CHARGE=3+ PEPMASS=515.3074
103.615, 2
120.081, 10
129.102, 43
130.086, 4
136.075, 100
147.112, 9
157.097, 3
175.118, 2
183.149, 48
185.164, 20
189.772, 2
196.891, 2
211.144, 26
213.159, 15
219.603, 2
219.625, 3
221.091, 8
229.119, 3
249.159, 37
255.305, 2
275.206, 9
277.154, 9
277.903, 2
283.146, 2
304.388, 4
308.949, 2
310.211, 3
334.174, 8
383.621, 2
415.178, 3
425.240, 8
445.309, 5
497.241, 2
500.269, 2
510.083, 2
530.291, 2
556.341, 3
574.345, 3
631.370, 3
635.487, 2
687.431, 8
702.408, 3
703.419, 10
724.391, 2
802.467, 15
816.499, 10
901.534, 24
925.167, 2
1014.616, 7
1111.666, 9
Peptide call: LYGVPLVDLEGIKK (very strong, 99%)
Theoretical neutral mass: 1542.9021 Da
Backbone bonds with an ion: 11 of 13
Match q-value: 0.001
Protein match: ABC1 atypical kinase-like domain-containing protein (PCOR1329_LOCUS33145, A0ABN9SW45)
Precursor neutral mass: 1542.900 Da
Residues the ladder does not order: L1-Y2, G11-I12
Peak assignments: y1-H2O 129.102 | y1-NH3 130.086 | imm. Y 136.075 | y1 147.112 | int. GV 157.097 | int. PL-CO 183.149 | int. LV-CO 185.164 | int. PL 211.144 | int. LV 213.159 | int. YG 221.091 | int. DL 229.119 | a2 249.159 | y2 275.206 | b2 277.154 | int. VPL 310.211 | b3 334.174 | int. DLEG 415.178 | int. PLVD 425.240 | y4 445.309 | b5 530.291 | y10^2+ 556.341 | y5 574.345 | y6 687.431 | y7 802.467 | y8 901.534 | y9 1014.616 | y10 1111.666

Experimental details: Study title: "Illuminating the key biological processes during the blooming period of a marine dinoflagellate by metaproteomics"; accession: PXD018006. Organism of origin: Prorocentrum donghaiense. Sample conditions: material: cells (field phytoplankton); setting: coastal sea, dinoflagellate bloom area; extract: tryptic peptides, high-pH reversed-phase fraction. The digestion used trypsin. These are HCD spectra acquired on Q Exactive HF.